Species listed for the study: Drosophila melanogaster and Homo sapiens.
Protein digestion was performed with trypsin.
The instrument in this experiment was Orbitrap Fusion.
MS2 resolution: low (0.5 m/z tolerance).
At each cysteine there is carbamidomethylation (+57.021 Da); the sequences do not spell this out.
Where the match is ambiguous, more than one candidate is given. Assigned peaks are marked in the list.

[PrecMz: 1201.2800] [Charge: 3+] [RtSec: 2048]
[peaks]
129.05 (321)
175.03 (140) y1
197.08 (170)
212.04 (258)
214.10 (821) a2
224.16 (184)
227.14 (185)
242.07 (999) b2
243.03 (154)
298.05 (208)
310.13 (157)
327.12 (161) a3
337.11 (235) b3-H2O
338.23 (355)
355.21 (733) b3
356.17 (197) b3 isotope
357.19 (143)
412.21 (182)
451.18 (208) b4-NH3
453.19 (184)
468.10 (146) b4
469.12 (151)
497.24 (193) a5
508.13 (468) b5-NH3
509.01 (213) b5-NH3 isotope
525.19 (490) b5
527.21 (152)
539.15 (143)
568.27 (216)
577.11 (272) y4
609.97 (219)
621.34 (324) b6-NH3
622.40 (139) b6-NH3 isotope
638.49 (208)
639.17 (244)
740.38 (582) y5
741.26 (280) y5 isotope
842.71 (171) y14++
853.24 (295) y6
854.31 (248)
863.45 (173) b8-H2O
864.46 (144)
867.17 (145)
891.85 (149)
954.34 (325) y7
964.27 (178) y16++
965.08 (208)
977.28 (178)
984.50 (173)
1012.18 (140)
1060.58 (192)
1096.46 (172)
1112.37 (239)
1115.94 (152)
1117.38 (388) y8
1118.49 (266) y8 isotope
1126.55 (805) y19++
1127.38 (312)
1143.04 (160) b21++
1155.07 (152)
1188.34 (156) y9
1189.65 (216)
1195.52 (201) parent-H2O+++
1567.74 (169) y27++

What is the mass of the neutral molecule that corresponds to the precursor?
A neutral mass of 3600.818 Da follows from (m/z − 1.00728) × 3.

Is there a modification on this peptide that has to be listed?
No modifications to list.

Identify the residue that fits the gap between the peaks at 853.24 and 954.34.
The separation is 101.10, consistent with threonine (T) at residue mass 101.05.

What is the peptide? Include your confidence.
QILLGIQDLLNEPNIKDPAQAEAYTIYCQNR
Chance of being right: 99%

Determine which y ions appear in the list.
y1, y4, y5, y6, y7, y8, y9, y14, y16, y19 and y27.

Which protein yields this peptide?
Dorsal interacting protein 4 (lwr, Q7KNM2, Drosophila melanogaster), residues 111 to 141.

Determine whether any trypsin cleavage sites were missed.
The count is 1, after K16.